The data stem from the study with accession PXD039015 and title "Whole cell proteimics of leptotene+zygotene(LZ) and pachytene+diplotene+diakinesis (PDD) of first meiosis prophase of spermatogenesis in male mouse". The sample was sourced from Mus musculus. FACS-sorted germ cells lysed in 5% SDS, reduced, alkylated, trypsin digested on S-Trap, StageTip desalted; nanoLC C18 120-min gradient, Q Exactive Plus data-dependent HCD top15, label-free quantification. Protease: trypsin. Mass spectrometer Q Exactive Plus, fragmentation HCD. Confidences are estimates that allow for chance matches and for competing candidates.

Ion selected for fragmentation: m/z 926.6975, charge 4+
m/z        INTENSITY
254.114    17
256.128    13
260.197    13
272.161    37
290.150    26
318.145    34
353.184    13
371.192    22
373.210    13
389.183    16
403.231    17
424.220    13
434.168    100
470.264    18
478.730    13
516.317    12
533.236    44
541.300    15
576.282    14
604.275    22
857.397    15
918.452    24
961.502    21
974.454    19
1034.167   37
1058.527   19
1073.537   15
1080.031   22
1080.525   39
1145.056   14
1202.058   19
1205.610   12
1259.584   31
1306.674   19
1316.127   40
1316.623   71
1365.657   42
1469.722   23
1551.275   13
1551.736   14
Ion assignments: y2 260.197, y18++ 1080.031, y20++ 1202.058, y21++ 1259.584, y22++ 1316.127, y23++ 1365.657, y27+++ 1034.167, b3 434.168, b4 533.236, b5 604.275, b9 974.454, b10 1073.537, a5 576.282, internal APS 256.128, internal W(+31.99)V-CO 290.150, internal W(+31.99)V 318.145, internal PSSV 371.192, internal SSVV 373.210, internal W(+31.99)VA 389.183, internal PSSVV 470.264, y18++ isotope 1080.525, y22++ isotope 1316.623
Peptide call: SQW(+31.99)VAPSSVVLDDEGQNEDDVEKDEERELLLK
Chance of being right: 40%
Not ruled out: something else (60%)